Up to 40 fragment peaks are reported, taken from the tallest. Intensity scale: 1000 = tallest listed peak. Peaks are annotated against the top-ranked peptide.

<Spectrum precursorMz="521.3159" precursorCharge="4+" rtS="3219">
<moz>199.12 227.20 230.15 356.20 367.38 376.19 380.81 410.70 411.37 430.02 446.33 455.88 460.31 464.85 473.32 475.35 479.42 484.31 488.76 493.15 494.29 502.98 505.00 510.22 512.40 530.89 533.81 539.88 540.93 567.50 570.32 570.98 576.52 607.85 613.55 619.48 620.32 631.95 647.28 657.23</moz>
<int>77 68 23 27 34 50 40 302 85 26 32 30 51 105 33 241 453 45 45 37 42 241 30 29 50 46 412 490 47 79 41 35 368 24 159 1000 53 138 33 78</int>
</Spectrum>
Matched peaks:
* 376.19 = y1 +K[TMT6plex]
* 410.70 = y3^2 +SK[TMT6plex]
* 475.35 = y4^2 +E
* 539.88 = y5^2 +E
* 479.42 = y6^3 +K[TMT6plex]
* 533.81 = y7^3 +Y
* 576.52 = y8^3 +Q
* 619.48 = y9^3 +E
* 227.20 = b2 +LL
* 356.20 = b3 +E
* 484.31 = b4 +Q
* 647.28 = b5 +Y
* 502.98 = b6^2 +K[TMT6plex]
* 567.50 = b7^2 +E
* 631.95 = b8^2 +E
* 613.55 = y9-18^3
Plausible peptides:
1. LLEQYK[TMT6plex]EESK[TMT6plex]K[TMT6plex] - 99%
Matched intensity: 79%
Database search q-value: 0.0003
Protein's organism: Homo sapiens
Neutral mass: 2081.234 Da
Residues the ladder does not order: S9-K10

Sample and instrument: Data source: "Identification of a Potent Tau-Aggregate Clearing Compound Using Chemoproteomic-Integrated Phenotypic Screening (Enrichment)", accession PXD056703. The sample comes from Homo sapiens. Sample conditions: strain: SH-SY5Y; material: cell lysate; extract: streptavidin enrichment of probe-labelled proteins. The protease here was trypsin. Setup: Orbitrap Fusion Lumos, CID. Expect fragment mass errors of up to 0.5 m/z.